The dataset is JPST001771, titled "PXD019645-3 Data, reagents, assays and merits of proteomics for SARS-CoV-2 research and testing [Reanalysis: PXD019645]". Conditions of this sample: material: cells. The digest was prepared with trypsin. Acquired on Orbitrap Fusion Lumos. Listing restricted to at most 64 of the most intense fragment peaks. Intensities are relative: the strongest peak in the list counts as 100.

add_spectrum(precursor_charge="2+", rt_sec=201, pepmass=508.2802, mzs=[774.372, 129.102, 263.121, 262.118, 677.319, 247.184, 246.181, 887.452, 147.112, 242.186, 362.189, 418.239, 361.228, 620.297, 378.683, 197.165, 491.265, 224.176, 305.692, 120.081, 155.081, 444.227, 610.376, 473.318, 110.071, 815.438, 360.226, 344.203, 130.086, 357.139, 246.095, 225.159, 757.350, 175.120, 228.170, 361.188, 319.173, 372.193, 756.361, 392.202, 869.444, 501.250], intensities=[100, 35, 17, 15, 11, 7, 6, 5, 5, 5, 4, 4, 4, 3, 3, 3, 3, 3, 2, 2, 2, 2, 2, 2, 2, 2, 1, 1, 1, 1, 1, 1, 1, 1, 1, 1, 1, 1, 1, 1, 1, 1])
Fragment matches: 175.120 y1+, 319.173 y3+, 418.239 y4+, 620.297 y6+, 677.319 y7+, 774.372 y8+, 887.452 y9+, 444.227 y9++, 242.186 b2+, 756.361 y8-H2O+, 757.350 y8-NH3+, 378.683 y8-H2O++, 869.444 y9-H2O+, 224.176 b2-H2O+, 225.159 b2-NH3+, 155.081 internal PG, 357.139 internal PGSD
Sequences that fit:
* KLPGSDVSGR (almost certain, 99%)
Mods: none | Theoretical neutral mass: 1014.5458 Da | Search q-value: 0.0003 | Observed mass: 1014.546 Da